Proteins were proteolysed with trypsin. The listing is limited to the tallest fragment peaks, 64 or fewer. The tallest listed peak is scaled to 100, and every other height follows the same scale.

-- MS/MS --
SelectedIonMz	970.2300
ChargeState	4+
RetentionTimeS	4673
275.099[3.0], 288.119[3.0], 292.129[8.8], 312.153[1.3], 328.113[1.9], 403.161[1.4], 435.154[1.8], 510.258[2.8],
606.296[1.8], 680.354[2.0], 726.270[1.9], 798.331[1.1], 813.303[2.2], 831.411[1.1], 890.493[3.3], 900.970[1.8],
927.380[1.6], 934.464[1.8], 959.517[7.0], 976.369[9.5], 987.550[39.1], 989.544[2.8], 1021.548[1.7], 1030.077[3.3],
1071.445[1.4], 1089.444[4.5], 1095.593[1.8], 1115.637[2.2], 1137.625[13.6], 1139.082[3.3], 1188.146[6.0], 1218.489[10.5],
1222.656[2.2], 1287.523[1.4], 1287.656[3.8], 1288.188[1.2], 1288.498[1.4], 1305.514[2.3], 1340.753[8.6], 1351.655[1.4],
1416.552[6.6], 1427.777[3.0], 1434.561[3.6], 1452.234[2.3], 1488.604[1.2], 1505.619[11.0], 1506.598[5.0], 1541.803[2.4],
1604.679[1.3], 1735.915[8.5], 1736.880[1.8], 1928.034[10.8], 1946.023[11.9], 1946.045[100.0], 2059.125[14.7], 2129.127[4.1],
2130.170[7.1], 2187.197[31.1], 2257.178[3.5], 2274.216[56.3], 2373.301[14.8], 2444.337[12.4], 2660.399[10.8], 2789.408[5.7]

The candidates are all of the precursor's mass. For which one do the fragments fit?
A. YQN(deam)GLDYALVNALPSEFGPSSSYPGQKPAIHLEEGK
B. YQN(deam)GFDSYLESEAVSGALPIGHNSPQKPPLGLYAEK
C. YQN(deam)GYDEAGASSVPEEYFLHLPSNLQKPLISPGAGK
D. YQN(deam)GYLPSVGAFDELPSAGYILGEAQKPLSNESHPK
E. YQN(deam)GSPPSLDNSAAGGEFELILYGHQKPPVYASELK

Option B. Matched b and y fragment ions: 1 for A, 31 for B, 1 for C, 2 for D and 1 for E.

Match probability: 0.90
Peak annotations: 510.258: y(4); 680.354: y(6); 890.493: y(8); 987.550: y(9); 1115.637: y(10); 1340.753: y(12); 1427.777: y(13); 1541.803: y(14); 1735.915: y(16); 1946.045: y(18); 2059.125: y(19); 1030.077: y(19)^2+; 2130.170: y(20); 2187.197: y(21); 2274.216: y(22); 1137.625: y(22)^2+; 2373.301: y(23); 2444.337: y(24); 1222.656: y(24)^2+; 2660.399: y(26); 2789.408: y(27); 292.129: b(2); 726.270: b(6); 813.303: b(7); 976.369: b(8); 1089.444: b(9); 1218.489: b(10); 1305.514: b(11); 1434.561: b(12); 1505.619: b(13); 1604.679: b(14); 1928.034: y(18)-H2O; 1021.548: y(19)-NH3^2+; 2257.178: y(22)-NH3; 275.099: b(2)-NH3; 1071.445: b(9)-H2O; 1287.523: b(11)-H2O; 1288.498: b(11)-NH3; 1416.552: b(12)-H2O; 1488.604: b(13)-NH3; 288.119: SEA internal; 606.296: PIGHNS internal